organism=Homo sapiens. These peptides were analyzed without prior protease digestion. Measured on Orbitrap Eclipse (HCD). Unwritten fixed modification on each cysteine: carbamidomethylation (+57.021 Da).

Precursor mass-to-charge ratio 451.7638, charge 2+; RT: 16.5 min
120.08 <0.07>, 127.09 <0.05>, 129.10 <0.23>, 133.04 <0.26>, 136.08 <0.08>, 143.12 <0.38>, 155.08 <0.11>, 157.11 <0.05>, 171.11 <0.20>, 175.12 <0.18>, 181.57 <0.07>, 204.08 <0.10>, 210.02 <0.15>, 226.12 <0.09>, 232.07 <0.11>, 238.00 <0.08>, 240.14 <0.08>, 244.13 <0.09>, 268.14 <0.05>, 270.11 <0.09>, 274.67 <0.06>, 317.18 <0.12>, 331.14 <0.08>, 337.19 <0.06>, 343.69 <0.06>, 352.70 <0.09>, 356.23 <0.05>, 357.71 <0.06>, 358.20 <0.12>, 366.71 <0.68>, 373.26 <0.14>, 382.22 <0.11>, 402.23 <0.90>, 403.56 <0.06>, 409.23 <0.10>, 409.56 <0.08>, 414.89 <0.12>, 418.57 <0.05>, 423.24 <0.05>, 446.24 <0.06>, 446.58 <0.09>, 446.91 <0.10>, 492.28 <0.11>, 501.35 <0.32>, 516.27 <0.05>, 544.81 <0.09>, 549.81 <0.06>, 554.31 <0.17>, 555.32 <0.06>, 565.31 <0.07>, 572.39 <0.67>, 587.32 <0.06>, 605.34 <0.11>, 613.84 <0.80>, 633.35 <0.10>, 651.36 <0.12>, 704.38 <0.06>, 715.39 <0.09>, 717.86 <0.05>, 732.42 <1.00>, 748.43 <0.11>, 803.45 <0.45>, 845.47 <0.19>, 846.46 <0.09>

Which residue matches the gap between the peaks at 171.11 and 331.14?
Observed 160.03, residue mass 160.03, matched to cysteine (C) with carbamidomethylation.

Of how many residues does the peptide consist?
Number of residues: 8.

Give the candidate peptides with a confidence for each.
VACAKRVV (0.99)

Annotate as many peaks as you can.
373.26: y3+, 501.35: y4+, 572.39: y5+, 732.42: y6+, 366.71: y6++, 803.45: y7+, 402.23: y7++, 171.11: b2+, 331.14: b3+, 343.69: b6++, 356.23: y3-NH3+, 715.39: y6-NH3+, 358.20: y6-NH3++, 143.12: a2+, 204.08: AC-CO internal, 232.07: AC internal, 516.27: CAKR internal, 133.04: immonium C(cam)

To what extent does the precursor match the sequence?
The expected m/z is 451.7657, making the error -4.1 ppm.

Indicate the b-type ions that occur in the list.
b2, b3 and b6.

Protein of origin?
Lysozyme C (LYZ, P61626), residues 111 to 118.